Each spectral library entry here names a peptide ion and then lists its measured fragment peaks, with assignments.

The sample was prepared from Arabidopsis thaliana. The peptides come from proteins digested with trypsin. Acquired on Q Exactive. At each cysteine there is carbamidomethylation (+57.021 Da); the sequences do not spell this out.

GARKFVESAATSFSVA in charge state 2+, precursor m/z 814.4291
473.763 9 b9 2+
509.280 24 b10 2+
550.799 16 b11-H2O 2+
580.312 8
585.310 26
594.311 40 b12-H2O 2+
603.319 29 b12 2+
644.844 10
653.853 11
659.417 11
662.862 21
667.845 22 b13-H2O 2+
676.859 23 b13 2+
693.354 9
697.358 12
702.361 27
711.363 100 b14-H2O 2+
720.369 47 b14 2+
746.406 13
755.911 8
760.903 21 b15-H2O 2+
769.905 13 b15 2+
788.444 27 b7
857.469 10 b8-H2O
875.475 15 b8
918.519 11 a9
946.516 28 b9
979.517 8
989.557 20 a10
1017.552 59 b10
1074.577 13
1090.606 14 a11
1100.588 16 b11-H2O
1118.599 40 b11
1187.626 27 b12-H2O
1205.645 34
1324.714 34 a13
1352.693 38 b13
1421.720 57 b14-H2O
1439.719 29
Confidence in the match: 99%

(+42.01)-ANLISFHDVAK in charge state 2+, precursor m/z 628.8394
313.182 30
432.245 11 y4
458.753 8 y8 2+
487.190 19
532.285 7
551.299 12 y5-H2O
558.268 4
569.310 17 y5
586.262 19
600.279 11
620.330 5 p-NH3 2+
645.372 11
657.303 15
671.350 4 b6-NH3
699.353 11 y6-NH3
716.376 15 y6
758.451 9
770.389 9
803.407 100 y7
873.484 9
916.492 74 y8
940.455 9 b8
988.509 18
1029.572 11 y9
1101.594 12
Confidence in the match: 99%

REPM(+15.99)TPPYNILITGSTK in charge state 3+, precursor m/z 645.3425
355.672 26 b6-H2O 2+
364.677 14 b6 2+
392.218 19 y4
472.216 23
493.263 52 y5
530.241 21 b4
539.295 12
542.747 9 b9-H2O 2+
551.759 16 b9 2+
560.308 21
567.288 12 b5-CH4SO
587.257 16
606.348 72 y6
608.795 15
613.280 22 b5-H2O
623.328 9
631.286 91 b5
652.368 60 y12 2+
666.378 6
674.292 13
719.435 100 y7
832.531 28
844.498 22
893.517 8
902.437 12
946.567 36 y9
959.511 25
977.533 12
988.459 29 b8
1028.534 17
1034.552 15
1038.496 22
1046.554 73
1074.482 55
1102.503 92 b9
1119.602 18
1185.579 27
1189.644 15 y11-NH3
1206.683 27 y11
1215.580 15 b10
Confidence in the match: 99%

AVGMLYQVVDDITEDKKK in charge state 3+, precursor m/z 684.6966
405.215 12 LYQ internal
647.369 7 y5
660.392 8
692.357 12
700.877 20
748.418 20 y6
790.919 39 y13 2+
847.463 33
860.513 16
861.504 31 y7
941.483 70 y16 2+
958.491 9
976.535 21 y8
1091.557 62 y9
1137.669 23
1190.627 100 y10
1289.692 68 y11
1400.728 35 y12-NH3
1417.751 35 y12
Confidence in the match: 99%

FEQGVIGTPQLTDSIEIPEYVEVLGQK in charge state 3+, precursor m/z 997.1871
445.287 4
533.272 3 a5
544.357 4
555.279 3 PQLTD internal
561.269 7 b5
581.308 12 y10 2+
618.278 7 PEYVE internal
624.304 2
642.311 2 PQLTDS internal
673.377 6 y6
674.338 4 b6
717.345 6 PEYVEV internal
719.345 3
731.375 3 b7
737.386 3
772.463 4 y7
782.369 2
814.409 3 b8-H2O
830.426 4
832.419 6 b8
866.422 3
884.438 8
895.463 3
913.468 2
935.522 9 y8
1024.499 2
1057.529 3 b10
1064.554 5 y9
1137.585 2
1143.589 3 y10-H2O
1152.611 2 b11-H2O
1155.587 5
1161.617 100 y10
1170.605 3 b11
1274.703 14 y11
1403.743 22 y12
1455.715 6 b14-H2O
1697.855 5 b16-H2O
1717.878 6
1819.932 5 y16
Confidence in the match: 99%